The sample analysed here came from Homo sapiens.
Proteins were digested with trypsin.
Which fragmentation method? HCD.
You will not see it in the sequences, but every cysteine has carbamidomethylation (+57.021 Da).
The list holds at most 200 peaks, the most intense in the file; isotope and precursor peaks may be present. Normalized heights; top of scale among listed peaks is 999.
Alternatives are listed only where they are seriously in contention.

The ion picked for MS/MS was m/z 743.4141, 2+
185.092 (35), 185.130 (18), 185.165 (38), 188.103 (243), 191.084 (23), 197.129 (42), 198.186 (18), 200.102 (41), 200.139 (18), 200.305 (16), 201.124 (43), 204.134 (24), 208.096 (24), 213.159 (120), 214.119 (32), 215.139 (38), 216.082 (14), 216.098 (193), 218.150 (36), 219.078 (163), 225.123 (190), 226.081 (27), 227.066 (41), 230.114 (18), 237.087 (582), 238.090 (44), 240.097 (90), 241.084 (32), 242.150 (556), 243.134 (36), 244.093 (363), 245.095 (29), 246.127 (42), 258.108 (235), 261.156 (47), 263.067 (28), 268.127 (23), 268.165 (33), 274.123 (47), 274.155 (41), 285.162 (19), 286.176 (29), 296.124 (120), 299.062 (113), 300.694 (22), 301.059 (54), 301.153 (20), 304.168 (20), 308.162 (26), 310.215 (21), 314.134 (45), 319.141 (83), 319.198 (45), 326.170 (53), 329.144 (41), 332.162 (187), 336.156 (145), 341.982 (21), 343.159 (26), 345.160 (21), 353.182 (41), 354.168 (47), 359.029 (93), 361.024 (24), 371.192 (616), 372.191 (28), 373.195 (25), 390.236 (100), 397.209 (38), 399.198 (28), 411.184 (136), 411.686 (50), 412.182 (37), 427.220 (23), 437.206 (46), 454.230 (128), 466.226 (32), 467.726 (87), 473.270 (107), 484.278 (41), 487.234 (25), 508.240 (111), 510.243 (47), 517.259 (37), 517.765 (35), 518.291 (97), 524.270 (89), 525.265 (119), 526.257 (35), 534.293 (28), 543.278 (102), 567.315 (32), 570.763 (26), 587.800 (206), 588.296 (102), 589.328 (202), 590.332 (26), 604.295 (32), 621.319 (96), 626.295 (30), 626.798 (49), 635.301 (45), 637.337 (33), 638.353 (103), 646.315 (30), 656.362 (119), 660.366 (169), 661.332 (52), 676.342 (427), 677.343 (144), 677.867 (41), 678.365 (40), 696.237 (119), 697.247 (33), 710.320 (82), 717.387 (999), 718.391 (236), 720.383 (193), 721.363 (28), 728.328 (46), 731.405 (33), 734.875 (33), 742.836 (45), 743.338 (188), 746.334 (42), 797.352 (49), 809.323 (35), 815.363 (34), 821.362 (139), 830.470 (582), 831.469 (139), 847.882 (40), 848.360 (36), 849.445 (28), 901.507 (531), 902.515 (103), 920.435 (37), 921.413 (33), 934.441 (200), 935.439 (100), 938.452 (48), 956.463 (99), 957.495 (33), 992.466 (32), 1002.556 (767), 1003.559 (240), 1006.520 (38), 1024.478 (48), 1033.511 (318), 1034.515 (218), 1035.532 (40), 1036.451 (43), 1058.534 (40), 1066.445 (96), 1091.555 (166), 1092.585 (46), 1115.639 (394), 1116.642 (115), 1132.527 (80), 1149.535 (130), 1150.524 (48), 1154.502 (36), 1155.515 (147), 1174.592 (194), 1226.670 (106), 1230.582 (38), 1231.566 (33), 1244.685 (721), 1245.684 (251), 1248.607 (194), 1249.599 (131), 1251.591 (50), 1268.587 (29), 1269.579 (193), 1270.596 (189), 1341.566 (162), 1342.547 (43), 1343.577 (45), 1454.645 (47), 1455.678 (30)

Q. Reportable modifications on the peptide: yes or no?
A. Yep: deamidation on Q3.

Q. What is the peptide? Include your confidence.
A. IQQ(deam)LTALGAAQATAK (99%)

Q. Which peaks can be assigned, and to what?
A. [(185.130, "internal-AL"), (197.129, "internal-LT-H2O"), (200.102, "internal-AQ"), (200.139, "y2-H2O"), (201.124, "y2-NH3"), (215.139, "internal-LT"), (218.150, "y2"), (225.123, "b2-NH3"), (230.114, "internal-QQ(deam)-CO"), (242.150, "b2"), (243.134, "internal-Q(deam)L"), (258.108, "internal-QQ(deam)"), (268.165, "internal-LTA-H2O"), (286.176, "internal-LTA"), (319.198, "y3"), (353.182, "b3-H2O"), (354.168, "b3-NH3"), (371.192, "b3"), (390.236, "y4"), (484.278, "b4"), (518.291, "y5"), (567.315, "b5-H2O"), (589.328, "y6"), (590.332, "y6 isotope"), (638.353, "b6-H2O"), (656.362, "b6"), (660.366, "y7"), (677.867, "y14-H2O 2+"), (678.365, "y14-H2O 2+ isotope"), (717.387, "y8"), (718.391, "y8 isotope"), (830.470, "y9"), (831.469, "y9 isotope"), (901.507, "y10"), (902.515, "y10 isotope"), (1002.556, "y11"), (1003.559, "y11 isotope"), (1115.639, "y12"), (1116.642, "y12 isotope"), (1226.670, "y13-H2O"), (1244.685, "y13"), (1245.684, "y13 isotope")]

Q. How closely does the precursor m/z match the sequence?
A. Compared with the calculated m/z (743.4172), the error amounts to -4.2 ppm.